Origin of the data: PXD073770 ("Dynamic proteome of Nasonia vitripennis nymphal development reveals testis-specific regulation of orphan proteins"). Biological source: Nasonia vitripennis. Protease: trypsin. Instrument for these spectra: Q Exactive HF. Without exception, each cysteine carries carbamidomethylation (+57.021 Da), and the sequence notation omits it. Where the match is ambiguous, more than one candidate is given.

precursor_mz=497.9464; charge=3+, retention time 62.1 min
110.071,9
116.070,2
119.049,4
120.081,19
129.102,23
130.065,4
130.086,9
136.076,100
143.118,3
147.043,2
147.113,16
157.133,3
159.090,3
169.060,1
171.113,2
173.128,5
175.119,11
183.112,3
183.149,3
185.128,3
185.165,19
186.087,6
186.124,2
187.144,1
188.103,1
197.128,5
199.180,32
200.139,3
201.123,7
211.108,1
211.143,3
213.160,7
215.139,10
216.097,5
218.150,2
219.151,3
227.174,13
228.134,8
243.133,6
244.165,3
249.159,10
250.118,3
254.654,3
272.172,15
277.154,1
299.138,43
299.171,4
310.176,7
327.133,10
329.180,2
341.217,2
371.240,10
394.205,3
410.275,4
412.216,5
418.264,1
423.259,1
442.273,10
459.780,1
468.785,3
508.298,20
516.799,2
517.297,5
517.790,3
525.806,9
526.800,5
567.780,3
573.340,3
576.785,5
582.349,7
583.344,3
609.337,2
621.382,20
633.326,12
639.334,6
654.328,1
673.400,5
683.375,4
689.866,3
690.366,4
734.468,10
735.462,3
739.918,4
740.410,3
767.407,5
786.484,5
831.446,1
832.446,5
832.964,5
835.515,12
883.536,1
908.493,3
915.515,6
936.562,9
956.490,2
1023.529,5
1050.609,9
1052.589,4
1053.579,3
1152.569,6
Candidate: LLIEDGNKWLYK
P(correct): 0.99
PTMs: none | Molecular formula: C71H110N16O19 | Mass error: +2.7 ppm | Explained intensity: 34% | Bond coverage: 9 of 11 | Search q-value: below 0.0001 | Species: Nasonia vitripennis | Observed mass: 1490.817 Da
Fragment matches: y1 (147.113); y2 (310.176); y3 (423.259); y4 (609.337); y7 (908.493); y8 (1023.529); y9 (1152.569); y9++ (576.785); y10++ (633.326); y11++ (689.866); b2 (227.174); y1-H2O (129.102); y1-NH3 (130.086); y9-H2O++ (567.780); a2 (199.180); Imm-Y (136.076); Imm-W (159.090); y11++ 13C (690.366)